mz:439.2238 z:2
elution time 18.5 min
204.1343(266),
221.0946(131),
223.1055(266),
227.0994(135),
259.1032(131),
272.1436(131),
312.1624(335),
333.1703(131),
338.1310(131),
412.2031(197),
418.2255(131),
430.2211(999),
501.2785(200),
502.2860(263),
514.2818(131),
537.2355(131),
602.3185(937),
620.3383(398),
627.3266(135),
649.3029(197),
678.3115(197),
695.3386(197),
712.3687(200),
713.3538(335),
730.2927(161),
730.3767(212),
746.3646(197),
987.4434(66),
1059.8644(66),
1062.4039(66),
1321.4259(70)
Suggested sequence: FQTAPEGK [0.99]
Modifications: none
Molecular formula: C39H60N10O13
Precursor error: -1.2 ppm
Measured neutral mass: 876.433 Da
Marked peaks: 430.22 (y4) | 602.32 (y6) | 713.35 (y7-17) | 204.13 (y2) | 730.38 (y7) | 712.37 (y7-18) | 259.10 (b2-17) | 333.17 (y3)

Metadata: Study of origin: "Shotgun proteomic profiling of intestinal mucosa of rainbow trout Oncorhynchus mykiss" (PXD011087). Sampled organism(s): Oncorhynchus mykiss. Conditions of this sample: material: posterior intestinal mucosa; treatment: mock exposure (sterile tryptic soya broth); time: 3 days post exposure; extract: FASP tryptic digest. Protease: trypsin. Instrument = TripleTOF 5600.